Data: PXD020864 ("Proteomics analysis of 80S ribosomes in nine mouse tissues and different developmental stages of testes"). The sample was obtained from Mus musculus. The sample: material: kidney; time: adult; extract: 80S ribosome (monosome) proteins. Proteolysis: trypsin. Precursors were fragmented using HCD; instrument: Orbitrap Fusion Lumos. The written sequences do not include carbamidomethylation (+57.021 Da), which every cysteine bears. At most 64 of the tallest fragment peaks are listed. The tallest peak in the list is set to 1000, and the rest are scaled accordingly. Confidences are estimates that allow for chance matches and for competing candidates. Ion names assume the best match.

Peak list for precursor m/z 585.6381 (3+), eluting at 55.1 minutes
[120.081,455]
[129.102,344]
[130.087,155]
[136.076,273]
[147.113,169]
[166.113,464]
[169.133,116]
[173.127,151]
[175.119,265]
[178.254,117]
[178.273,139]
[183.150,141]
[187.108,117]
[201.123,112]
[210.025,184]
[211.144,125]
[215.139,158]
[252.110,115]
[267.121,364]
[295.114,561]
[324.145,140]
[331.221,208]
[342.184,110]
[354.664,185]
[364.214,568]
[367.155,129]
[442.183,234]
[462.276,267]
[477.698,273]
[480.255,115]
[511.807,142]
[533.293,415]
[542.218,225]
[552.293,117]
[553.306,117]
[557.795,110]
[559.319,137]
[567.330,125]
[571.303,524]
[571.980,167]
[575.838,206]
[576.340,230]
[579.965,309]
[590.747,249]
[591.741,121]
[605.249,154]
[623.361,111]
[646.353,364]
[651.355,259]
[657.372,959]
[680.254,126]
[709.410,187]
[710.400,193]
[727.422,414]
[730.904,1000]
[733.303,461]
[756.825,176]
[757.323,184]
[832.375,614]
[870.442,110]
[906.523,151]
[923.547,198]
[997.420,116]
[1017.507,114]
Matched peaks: 120.081 (imm F) | 136.076 (imm Y) | 166.113 (y2++) | 175.119 (y1) | 183.150 (internal PL-CO) | 211.144 (internal PL) | 267.121 (a3) | 295.114 (b3) | 331.221 (y2) | 364.214 (y6++) | 367.155 (b6++) | 442.183 (b4) | 462.276 (y8++) | 511.807 (y9++) | 533.293 (y13+++) | 553.306 (internal PLADR) | 567.330 (y10-NH3++) | 575.838 (y10++) | 576.340 (y10++ M+1) | 579.965 (prec-NH3+++) | 605.249 (b5) | 657.372 (y11++) | 709.410 (y6-H2O) | 710.400 (y6-NH3) | 727.422 (y6) | 730.904 (y12++) | 733.303 (b6) | 832.375 (b7) | 906.523 (y8-NH3) | 923.547 (y8)
Rank 1: (carb)-GGHFYQVPVPLADRR (prob. 80%)